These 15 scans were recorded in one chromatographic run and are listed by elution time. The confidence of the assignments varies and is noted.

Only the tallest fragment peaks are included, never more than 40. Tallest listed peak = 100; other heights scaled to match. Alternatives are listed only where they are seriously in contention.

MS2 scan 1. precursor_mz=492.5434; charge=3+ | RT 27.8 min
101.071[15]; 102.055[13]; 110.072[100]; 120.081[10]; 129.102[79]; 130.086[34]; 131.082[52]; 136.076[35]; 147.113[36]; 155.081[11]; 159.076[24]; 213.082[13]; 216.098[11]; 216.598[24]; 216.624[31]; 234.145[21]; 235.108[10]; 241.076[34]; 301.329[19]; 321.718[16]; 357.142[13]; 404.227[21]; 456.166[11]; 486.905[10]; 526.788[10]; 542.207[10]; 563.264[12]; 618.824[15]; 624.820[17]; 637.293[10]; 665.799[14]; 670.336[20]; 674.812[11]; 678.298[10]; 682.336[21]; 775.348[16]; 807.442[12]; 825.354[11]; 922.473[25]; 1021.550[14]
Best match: SAEEAYEDM[Oxidation]MRK (more likely than not, 75%) / SAEEAYEDMM[Oxidation]RK (less likely, 15%)
The doubt is over which residue is modified.
From protein: Protein bassoon (Bsn, O88737)
Fragment ions, taking the likeliest candidate: {"y1 +K": 147.113, "y6": 825.354, "b2 +SA": 159.076, "y1-H2O": 129.102, "y1-NH3": 130.086, "y5-H2O": 678.298, "a2": 131.082, "E immonium": 102.055, "Y immonium": 136.076}

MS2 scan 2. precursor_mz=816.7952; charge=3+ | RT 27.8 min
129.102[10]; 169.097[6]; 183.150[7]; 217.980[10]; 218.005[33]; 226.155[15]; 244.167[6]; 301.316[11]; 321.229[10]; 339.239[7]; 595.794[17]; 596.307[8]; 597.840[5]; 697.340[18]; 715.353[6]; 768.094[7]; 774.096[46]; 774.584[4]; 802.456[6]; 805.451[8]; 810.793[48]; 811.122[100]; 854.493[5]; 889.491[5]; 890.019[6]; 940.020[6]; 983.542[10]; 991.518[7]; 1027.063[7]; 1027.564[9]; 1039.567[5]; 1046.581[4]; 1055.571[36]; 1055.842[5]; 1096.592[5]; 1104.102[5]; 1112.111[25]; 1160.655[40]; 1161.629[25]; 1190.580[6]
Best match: KPLGSSTAAPQRPIATQRTTAAPK (highly likely, 90%)
From protein: Microtubule-associated protein RP/EB family member 1 (Mapre1, Q61166)
Fragment ions: {"y2 +PK": 244.167, "y17 2+": 889.491, "y18 2+ +T": 940.020, "y19 2+ +S": 983.542, "y20 2+ +S": 1027.063, "y21 2+ +G": 1055.571, "y22 2+ +L": 1112.111, "y23 2+ +P": 1160.655, "y23 3+": 774.096, "b2 +KP": 226.155, "b3 +L": 339.239, "b12 2+": 597.840, "y1-H2O": 129.102, "y8-H2O": 854.493, "y10-NH3": 1027.564, "y21-H2O 2+": 1046.581, "b3-H2O": 321.229, "p-H2O 3+": 810.793, "p-NH3 3+": 811.122, "internal AP": 169.097}

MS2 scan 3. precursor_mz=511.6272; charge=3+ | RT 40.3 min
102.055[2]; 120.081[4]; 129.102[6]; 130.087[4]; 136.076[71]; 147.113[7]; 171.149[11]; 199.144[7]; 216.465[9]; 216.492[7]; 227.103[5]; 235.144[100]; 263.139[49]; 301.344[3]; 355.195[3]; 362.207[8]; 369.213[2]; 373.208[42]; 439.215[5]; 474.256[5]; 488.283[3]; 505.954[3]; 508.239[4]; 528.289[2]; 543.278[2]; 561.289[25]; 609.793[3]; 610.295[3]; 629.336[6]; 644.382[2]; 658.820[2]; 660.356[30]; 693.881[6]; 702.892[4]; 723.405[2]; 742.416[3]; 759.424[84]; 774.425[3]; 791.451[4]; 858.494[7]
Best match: NSRAVTIFIRGGNK (highly likely, 90%)
From protein: T-complex protein 1 subunit epsilon (Cct5, P80316)
Fragment ions: {"y1 +K": 147.113, "y6": 644.382, "y7 +F": 791.451, "b5": 528.289, "b6 +T": 629.336, "b7 +I": 742.416, "b13 2+": 693.881, "y1-H2O": 129.102, "y1-NH3": 130.087, "y7-NH3": 774.425, "p-NH3 3+": 505.954, "F immonium": 120.081}

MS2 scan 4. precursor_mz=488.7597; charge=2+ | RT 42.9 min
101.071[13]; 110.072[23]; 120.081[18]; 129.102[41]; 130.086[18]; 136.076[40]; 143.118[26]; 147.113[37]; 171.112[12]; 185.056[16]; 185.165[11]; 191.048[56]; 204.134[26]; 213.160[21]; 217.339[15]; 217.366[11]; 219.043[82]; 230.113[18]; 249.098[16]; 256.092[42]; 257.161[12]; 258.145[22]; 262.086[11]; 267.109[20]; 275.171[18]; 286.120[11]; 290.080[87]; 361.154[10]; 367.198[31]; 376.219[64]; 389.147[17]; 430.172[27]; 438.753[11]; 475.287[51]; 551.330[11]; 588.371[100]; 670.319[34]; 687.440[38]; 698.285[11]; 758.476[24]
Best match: DCAVIVTQK (almost certain, 99%)
From protein: Proteasome subunit alpha type-6 (Psma6, Q9QUM9)
Fragment ions: {"y1 +K": 147.113, "y2 +Q": 275.171, "y3 +T": 376.219, "y4 +V": 475.287, "y5 +I": 588.371, "y6 +V": 687.440, "y7 +A": 758.476, "b2 +DC": 219.043, "b3 +A": 290.080, "b4 +V": 389.147, "y1-H2O": 129.102, "y1-NH3": 130.086, "y2-H2O": 257.161, "y2-NH3": 258.145, "a2": 191.048, "a3": 262.086, "a4": 361.154, "internal AV-CO": 143.118, "internal AV": 171.112, "internal VI-CO": 185.165, "internal VI": 213.160, "internal TQ": 230.113, "Q immonium": 101.071}
Probably co-isolated: EHYPNGVCTVYGK, 3+, precursor 489.56. Ions: y2 204.134, b2 267.109, y3 367.198, b3 430.172, y6 670.319, b6 698.285

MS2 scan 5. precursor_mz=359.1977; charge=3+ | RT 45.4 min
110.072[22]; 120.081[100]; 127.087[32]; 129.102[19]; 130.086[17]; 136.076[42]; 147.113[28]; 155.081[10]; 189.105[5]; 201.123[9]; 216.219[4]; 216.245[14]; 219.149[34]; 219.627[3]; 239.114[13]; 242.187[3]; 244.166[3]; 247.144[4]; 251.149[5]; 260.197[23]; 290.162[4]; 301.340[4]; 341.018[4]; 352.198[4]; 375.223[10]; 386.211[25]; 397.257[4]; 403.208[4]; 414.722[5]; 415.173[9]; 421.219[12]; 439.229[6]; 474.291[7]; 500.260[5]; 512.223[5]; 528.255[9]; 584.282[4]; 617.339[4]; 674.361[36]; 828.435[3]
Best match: HTLSYVDIK (almost certain, 99%)
From protein: Succinate dehydrogenase [ubiquinone] flavoprotein subunit, mitochondrial (Sdha, Q8K2B3)
Fragment ions: {"y1 +K": 147.113, "y2 +I": 260.197, "y3 +D": 375.223, "y4 +V": 474.291, "b2 +HT": 239.114, "b3 +L": 352.198, "b4 +S": 439.229, "y1-H2O": 129.102, "y1-NH3": 130.086, "y2-H2O": 242.187, "b4-H2O": 421.219, "b5-H2O": 584.282, "H immonium": 110.072, "Y immonium": 136.076}

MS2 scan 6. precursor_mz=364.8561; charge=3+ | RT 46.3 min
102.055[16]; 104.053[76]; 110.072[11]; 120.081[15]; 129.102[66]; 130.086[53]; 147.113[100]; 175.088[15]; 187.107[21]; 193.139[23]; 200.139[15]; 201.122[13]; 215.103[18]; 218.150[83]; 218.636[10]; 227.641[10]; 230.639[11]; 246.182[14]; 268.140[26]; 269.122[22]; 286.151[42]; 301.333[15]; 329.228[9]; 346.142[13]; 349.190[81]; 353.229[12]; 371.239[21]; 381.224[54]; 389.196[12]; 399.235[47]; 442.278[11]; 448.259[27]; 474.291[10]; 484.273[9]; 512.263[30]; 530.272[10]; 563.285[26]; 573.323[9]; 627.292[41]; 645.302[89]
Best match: ERLMDVMAK (almost certain, 99%)
From protein: Splicing factor 3A subunit 3 (Sf3a3, Q9D554)
Fragment ions: {"y1 +K": 147.113, "y2 +A": 218.150, "y3 +M": 349.190, "y4 +V": 448.259, "y5 +D": 563.285, "b2 +ER": 286.151, "b3 +L": 399.235, "b4 +M": 530.272, "b5 +D": 645.302, "y1-H2O": 129.102, "y1-NH3": 130.086, "y2-H2O": 200.139, "y2-NH3": 201.122, "b2-H2O": 268.140, "b2-NH3": 269.122, "b3-H2O": 381.224, "b4-H2O": 512.263, "b5-H2O": 627.292, "a1": 102.055, "a3": 371.239, "internal DV-CO": 187.107, "internal DV": 215.103, "internal MDV": 346.142, "M immonium": 104.053}

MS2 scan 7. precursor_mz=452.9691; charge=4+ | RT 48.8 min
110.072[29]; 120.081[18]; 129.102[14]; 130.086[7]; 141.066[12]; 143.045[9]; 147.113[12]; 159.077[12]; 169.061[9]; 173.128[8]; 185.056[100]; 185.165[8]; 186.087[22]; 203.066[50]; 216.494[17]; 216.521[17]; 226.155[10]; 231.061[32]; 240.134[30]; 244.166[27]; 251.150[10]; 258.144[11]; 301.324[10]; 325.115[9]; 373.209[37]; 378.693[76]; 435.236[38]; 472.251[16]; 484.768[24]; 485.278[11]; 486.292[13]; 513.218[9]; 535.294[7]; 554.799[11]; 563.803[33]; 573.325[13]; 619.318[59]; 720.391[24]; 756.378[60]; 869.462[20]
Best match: DNSTRNIFIYHEDGK (about even, 60%)
Fragment ions: {"y1 +K": 147.113, "y1-H2O": 129.102, "y1-NH3": 130.086, "H immonium": 110.072, "F immonium": 120.081}

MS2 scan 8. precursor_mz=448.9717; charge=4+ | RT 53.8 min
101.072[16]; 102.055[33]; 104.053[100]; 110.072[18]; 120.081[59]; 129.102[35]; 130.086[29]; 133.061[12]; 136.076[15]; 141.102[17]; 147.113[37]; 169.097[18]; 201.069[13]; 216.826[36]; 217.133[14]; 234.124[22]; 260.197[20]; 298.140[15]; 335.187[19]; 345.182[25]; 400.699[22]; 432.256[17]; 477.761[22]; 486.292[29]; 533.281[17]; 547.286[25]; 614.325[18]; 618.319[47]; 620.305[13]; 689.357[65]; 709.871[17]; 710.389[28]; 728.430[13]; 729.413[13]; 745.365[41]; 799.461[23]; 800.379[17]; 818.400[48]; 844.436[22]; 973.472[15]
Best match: MDQLRTMVEAADREK (almost certain, 99%)
From protein: CAP-Gly domain-containing linker protein 1 (Clip1, Q922J3)
Fragment ions: {"y1 +K": 147.113, "y3 +RE": 432.256, "y4 +D": 547.286, "y5 +A": 618.319, "y6 +A": 689.357, "y6 2+": 345.182, "y7 +E": 818.400, "y12 2+": 709.871, "b6": 745.365, "y1-H2O": 129.102, "y1-NH3": 130.086, "y7-H2O 2+": 400.699, "Q immonium": 101.072, "E immonium": 102.055, "M immonium": 104.053}

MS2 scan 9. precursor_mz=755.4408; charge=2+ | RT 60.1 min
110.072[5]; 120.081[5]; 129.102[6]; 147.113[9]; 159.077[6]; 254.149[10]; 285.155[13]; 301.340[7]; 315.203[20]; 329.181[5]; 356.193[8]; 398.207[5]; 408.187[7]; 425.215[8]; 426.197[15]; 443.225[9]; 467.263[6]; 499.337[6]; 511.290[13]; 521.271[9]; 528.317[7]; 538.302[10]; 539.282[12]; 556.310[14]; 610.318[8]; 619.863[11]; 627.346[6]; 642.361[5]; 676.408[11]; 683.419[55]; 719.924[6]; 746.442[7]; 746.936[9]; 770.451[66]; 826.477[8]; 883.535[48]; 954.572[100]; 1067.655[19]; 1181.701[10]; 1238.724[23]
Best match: ASIGNIALSPSPVRK (almost certain, 99%)
From protein: SH3-containing GRB2-like protein 3-interacting protein 1 (Sgip1, Q8VD37)
Fragment ions: {"y1 +K": 147.113, "y4 +PVR": 499.337, "y6 +PS": 683.419, "y7 +S": 770.451, "y8 +L": 883.535, "y9 +A": 954.572, "y10 +I": 1067.655, "y11 +N": 1181.701, "y12 +G": 1238.724, "y12 2+": 619.863, "y13 2+ +I": 676.408, "y14 2+ +S": 719.924, "b2 +AS": 159.077, "b4 +IG": 329.181, "b5 +N": 443.225, "b6 +I": 556.310, "b7 +A": 627.346, "y1-H2O": 129.102, "b3-H2O": 254.149, "b5-H2O": 425.215, "b5-NH3": 426.197, "b6-H2O": 538.302, "b6-NH3": 539.282, "b7-NH3": 610.318, "a6": 528.317, "p-H2O 2+": 746.442, "p-NH3 2+": 746.936, "internal IGN": 285.155, "internal GNIA": 356.193}

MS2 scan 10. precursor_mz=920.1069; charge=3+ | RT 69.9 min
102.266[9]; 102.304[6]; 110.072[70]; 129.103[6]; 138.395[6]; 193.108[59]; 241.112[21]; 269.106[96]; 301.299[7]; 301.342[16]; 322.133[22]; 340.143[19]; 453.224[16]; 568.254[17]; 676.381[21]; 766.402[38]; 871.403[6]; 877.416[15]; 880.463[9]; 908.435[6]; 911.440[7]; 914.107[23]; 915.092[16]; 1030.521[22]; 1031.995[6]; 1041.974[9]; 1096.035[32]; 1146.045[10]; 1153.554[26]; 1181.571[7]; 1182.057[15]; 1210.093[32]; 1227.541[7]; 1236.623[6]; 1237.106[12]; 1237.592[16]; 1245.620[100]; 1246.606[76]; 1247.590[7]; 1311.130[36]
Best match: HMALDMGNEIDTQNRQIDRIMEK (highly likely, 90%)
From protein: Synaptosomal-associated protein 25 (Snap25, P60879)
Fragment ions: {"y5": 676.381, "y12 2+": 766.402, "y14 2+ +ID": 880.463, "y17 2+ +GNE": 1030.521, "y18 2+ +M": 1096.035, "y19 2+ +D": 1153.554, "y20 2+ +L": 1210.093, "y21 2+ +A": 1245.620, "y22 2+ +M": 1311.130, "b2 +HM": 269.106, "b3 +A": 340.143, "b4 +L": 453.224, "b5 +D": 568.254, "b18 2+": 1041.974, "y1-H2O": 129.103, "y21-H2O 2+": 1236.623, "y21-NH3 2+": 1237.106, "b3-H2O": 322.133, "a2": 241.112, "p-H2O 3+": 914.107, "H immonium": 110.072}

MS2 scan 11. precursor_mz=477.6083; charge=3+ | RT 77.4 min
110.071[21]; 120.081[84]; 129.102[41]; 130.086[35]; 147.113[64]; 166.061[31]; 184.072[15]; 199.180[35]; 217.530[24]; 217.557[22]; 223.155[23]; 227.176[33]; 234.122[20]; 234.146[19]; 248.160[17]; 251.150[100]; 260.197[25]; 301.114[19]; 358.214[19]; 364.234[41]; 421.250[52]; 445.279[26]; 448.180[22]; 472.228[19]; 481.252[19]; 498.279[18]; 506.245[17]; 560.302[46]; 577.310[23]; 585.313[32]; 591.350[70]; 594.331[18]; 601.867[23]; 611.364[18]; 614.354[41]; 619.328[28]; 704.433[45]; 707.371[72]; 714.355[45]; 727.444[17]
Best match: NNLRILFDNAIK (almost certain, 99%)
From protein: Asparagine synthetase [glutamine-hydrolyzing] (Asns, Q61024)
Fragment ions: {"y1 +K": 147.113, "y2 +I": 260.197, "y4 +NA": 445.279, "y5 +D": 560.302, "y6 +F": 707.371, "y10 2+": 601.867, "b4": 498.279, "b5 +I": 611.364, "y1-H2O": 129.102, "y1-NH3": 130.086, "b4-NH3": 481.252, "b5-NH3": 594.331, "b10-H2O 2+": 577.310, "internal DNA": 301.114, "internal FDNA": 448.180, "F immonium": 120.081}
Probably co-isolated: REWLEVLEETK, 3+, precursor 477.92. Ions: y2 248.160, b3 472.228, y4 506.245, b4 585.313, y5 619.328, b5 714.355

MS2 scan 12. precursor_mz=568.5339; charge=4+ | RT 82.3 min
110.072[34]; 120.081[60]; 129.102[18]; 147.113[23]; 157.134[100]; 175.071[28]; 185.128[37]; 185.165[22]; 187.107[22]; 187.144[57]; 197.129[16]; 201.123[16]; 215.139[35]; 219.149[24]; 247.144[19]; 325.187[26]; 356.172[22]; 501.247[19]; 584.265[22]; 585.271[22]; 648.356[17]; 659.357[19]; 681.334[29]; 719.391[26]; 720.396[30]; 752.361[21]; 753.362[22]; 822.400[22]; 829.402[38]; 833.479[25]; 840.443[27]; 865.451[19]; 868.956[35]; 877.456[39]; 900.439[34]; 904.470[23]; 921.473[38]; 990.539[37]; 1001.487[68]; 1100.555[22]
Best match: DSNFAGDLVRNLEGANQHVSK (about even, 60%)
Fragment ions: {"y1 +K": 147.113, "y8": 840.443, "y16 2+": 868.956, "y17 2+ +A": 904.470, "y1-H2O": 129.102, "a2": 175.071, "H immonium": 110.072, "F immonium": 120.081}
Probably co-isolated: ALAFHPVEPVLVTASEDHTLK, 4+, precursor 569.31. Ions: b2 185.128, y7 829.402, b8 865.451, y8 900.439, y9 1001.487, y10 1100.555

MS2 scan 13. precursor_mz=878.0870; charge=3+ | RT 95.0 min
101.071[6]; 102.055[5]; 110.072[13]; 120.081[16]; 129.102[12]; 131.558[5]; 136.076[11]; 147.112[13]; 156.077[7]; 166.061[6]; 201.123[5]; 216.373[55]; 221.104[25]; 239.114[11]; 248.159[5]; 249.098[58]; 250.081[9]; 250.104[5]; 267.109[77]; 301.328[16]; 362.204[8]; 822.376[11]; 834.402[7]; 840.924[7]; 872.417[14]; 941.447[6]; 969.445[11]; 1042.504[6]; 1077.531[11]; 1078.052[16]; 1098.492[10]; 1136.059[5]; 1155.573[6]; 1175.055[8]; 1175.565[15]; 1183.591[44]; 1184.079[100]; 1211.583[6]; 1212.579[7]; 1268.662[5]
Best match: EHPDAWTRVDTILEFSQNMNTK (highly likely, 90%)
From protein: Exportin-1 (Xpo1, Q6P5F9)
Fragment ions: {"y1 +K": 147.112, "y2 +T": 248.159, "y3 +N": 362.204, "y7": 822.376, "y8 +F": 969.445, "y9 +E": 1098.492, "y10 +L": 1211.583, "y18 2+": 1077.531, "y20 2+ +PD": 1183.591, "b2 +EH": 267.109, "y1-H2O": 129.102, "y20-NH3 2+": 1175.055, "b2-H2O": 249.098, "a1": 102.055, "a2": 239.114, "p-NH3 3+": 872.417, "Q immonium": 101.071, "H immonium": 110.072, "F immonium": 120.081, "y20-NH3 2+ iso1": 1175.565, "y10 iso1": 1212.579}

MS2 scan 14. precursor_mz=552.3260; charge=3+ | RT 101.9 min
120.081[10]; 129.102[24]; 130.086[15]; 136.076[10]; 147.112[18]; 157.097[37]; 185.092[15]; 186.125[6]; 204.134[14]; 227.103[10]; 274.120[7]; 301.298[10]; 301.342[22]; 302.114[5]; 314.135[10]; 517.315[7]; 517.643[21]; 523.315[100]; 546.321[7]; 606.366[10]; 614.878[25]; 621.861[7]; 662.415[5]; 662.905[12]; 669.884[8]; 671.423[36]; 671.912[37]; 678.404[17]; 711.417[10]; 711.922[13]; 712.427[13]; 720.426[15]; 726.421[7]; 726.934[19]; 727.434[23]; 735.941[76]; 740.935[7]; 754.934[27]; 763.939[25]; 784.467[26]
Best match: SPELPRILREFLGK (almost certain, 99%)
From protein: Lysophosphatidylserine lipase ABHD12 (Abhd12, Q99LR1)
Fragment ions: {"y1 +K": 147.112, "y2 +G": 204.134, "y10 2+": 614.878, "y11 2+ +L": 671.423, "y12 2+ +E": 735.941, "y13 2+ +P": 784.467, "b2 +SP": 185.092, "b3 +E": 314.135, "b11 2+": 669.884, "b12 2+ +L": 726.421, "b13 2+ +G": 754.934, "y1-H2O": 129.102, "y1-NH3": 130.086, "y2-H2O": 186.125, "y10-NH3 2+": 606.366, "y11-H2O 2+": 662.415, "y11-NH3 2+": 662.905, "y12-H2O 2+": 726.934, "y12-NH3 2+": 727.434, "b9-NH3 2+": 523.315, "a2": 157.097, "p-H2O 3+": 546.321, "internal PE": 227.103, "F immonium": 120.081}

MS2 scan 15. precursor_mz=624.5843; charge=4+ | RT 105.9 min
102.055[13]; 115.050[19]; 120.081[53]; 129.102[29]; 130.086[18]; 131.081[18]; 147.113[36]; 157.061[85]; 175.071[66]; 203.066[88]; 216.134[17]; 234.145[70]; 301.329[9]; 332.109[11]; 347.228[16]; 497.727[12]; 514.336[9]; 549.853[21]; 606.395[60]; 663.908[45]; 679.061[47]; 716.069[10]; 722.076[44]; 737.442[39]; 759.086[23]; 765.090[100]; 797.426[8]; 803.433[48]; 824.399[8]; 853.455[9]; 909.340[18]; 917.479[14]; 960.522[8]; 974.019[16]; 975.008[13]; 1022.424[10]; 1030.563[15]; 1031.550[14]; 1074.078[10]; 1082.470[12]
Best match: SDEEYRELFDLALRGLQLLSK (almost certain, 99%)
From protein: Cytoplasmic FMR1-interacting protein 2 (Cyfip2, Q5SQX6)
Fragment ions: {"y1 +K": 147.113, "y2 +S": 234.145, "y3 +L": 347.228, "y9 2+": 514.336, "y10 2+ +A": 549.853, "y11 2+ +L": 606.395, "y12 2+ +D": 663.908, "y13 2+ +F": 737.442, "y17 3+": 679.061, "y18 3+ +E": 722.076, "y19 3+ +E": 765.090, "y20 3+ +D": 803.433, "b2 +SD": 203.066, "b3 +E": 332.109, "y1-H2O": 129.102, "y1-NH3": 130.086, "y2-H2O": 216.134, "a2": 175.071, "E immonium": 102.055, "F immonium": 120.081}

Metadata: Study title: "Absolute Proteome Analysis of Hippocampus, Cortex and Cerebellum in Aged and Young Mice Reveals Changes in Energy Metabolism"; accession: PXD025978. Sampled organism(s): Mus musculus. Proteolysis: trypsin. Tandem mass spectra were obtained on Q Exactive HF by means of HCD fragmentation.